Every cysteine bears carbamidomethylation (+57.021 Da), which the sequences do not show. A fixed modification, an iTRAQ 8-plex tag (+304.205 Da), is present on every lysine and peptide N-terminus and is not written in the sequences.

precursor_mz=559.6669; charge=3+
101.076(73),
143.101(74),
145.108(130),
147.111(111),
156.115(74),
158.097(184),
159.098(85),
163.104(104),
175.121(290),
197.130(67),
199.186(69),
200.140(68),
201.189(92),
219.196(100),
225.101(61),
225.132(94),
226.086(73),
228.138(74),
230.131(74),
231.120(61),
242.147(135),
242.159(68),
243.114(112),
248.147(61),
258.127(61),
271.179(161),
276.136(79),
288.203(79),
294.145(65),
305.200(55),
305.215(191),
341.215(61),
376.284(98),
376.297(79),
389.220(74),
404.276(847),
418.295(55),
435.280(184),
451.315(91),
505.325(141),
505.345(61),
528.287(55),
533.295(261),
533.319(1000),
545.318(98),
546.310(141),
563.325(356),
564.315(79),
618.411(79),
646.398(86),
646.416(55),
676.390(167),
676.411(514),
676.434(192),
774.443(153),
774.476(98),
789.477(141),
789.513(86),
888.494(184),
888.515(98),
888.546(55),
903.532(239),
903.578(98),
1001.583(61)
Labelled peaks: y1 +R (175.121); y2 +L (288.203); y3 +F (435.280); y4 +Q (563.325); y5 +I (676.411); y6 +L (789.513); y7 +N (903.532); b1 +V (404.276); b2 +E (533.319); b3 +L (646.416); b4 +Q (774.476); b5 +N (888.515); b6 +L (1001.583); y2-NH3 (271.179); y4-H2O (545.318); y4-NH3 (546.310); a1 (376.284); a2 (505.325); a3 (618.411); int(QF) (276.136); int(NLI) (341.215); int(IQF) (389.220); whole tag (305.215)
Match: VELQNLIQFLR (prob. 0.99)
Elemental formula: C70[13C]7H129N20[15N]O20
Calculated monoisotopic mass: 1675.9928 Da
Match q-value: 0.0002
Order not shown by the fragments: none

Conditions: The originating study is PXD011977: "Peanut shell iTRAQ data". The sample derives from Arachis hypogaea. The sample: run type: fraction series; material: shell; extract: high-pH reversed-phase peptide fraction; itraq channels: mixed treatment conditions. The protease here was trypsin. Instrument: TripleTOF 5600.